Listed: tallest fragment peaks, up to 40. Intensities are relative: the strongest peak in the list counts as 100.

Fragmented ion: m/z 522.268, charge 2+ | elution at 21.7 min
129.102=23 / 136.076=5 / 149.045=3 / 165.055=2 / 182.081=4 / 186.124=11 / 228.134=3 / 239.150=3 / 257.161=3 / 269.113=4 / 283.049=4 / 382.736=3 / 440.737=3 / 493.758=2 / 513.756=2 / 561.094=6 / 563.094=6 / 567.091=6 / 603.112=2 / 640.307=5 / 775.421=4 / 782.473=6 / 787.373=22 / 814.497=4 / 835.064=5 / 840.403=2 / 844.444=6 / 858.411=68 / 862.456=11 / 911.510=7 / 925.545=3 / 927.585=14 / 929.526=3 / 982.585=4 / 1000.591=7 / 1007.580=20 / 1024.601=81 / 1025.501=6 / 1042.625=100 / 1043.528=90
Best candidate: GKAFRQSSY
Probability correct: 99%
Modified residues: none | Monoisotopic mass: 1042.5196 Da | Explained intensity: 43% | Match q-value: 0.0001 | Source protein: Zinc finger protein 234 (ZNF234, Q14588) | Taxon: Homo sapiens | Residues the ladder does not order: R5-S7
Peak assignments: 1043.528 (precursor), 858.411 (y7), 787.373 (y6), 862.456 (b8), 186.124 (b2), 844.444 (b8-H2O), 640.307 (y5), 136.076 (immonium Y), 269.113 (y2), 182.081 (y1), 775.421 (b7), 239.150 (b3-H2O), 257.161 (b3), 493.758 (y8(2+)), 840.403 (y7-H2O), 513.756 (precursor-NH3(2+))

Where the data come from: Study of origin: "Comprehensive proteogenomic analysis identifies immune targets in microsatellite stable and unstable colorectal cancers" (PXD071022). The analysed material came from Homo sapiens. Sample conditions: material: primary tumor tissue (colon); clinical group: colorectal adenocarcinoma; extract: HLA class I peptides (W6/32 immunoprecipitation). The workflow contained no protease digestion step. MS instrument: Orbitrap Ascend.